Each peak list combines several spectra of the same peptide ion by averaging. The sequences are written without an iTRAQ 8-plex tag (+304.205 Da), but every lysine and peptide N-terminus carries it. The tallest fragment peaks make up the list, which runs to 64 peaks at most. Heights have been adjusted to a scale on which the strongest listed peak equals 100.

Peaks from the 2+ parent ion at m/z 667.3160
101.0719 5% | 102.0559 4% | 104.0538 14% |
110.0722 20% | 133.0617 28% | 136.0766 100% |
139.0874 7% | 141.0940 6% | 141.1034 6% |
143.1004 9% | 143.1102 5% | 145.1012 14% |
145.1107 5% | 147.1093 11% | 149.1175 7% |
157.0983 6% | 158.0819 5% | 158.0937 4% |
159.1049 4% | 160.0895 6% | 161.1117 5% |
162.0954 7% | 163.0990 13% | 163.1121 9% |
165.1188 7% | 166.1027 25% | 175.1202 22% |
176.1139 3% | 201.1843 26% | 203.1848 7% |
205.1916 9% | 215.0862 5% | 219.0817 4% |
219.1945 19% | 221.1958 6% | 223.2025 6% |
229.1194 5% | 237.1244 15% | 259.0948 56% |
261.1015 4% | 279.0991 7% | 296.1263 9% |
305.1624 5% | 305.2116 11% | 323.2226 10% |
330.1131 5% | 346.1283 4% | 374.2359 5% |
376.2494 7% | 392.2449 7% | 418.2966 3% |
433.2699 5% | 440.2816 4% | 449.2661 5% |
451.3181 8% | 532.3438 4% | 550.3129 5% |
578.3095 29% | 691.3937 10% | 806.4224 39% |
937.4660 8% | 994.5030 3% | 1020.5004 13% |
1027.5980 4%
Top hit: SGEIDMTYN
Match confidence: very strong, 99%
Runners-up: none
Modifications: only the fixed ones | Molecular formula: C49[13C]7H88N13[15N]O21S | Theoretical neutral mass: 1332.6174 Da | Share of listed intensity explained: 40% | Residues the ladder does not order: none
Fragment ions: 102.06 immonium E, 104.05 immonium M, 133.06 y1, 136.08 immonium Y, 279.10 y2-NH3, 296.13 y2, 305.21 intact tag, 392.24 b1, 449.27 b2, 550.31 a3, 578.31 b3, 691.39 b4, 806.42 b5, 937.47 b6, 1020.50 b7-H2O

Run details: The analysed material came from Escherichia coli. Fragmentation technique: HCD.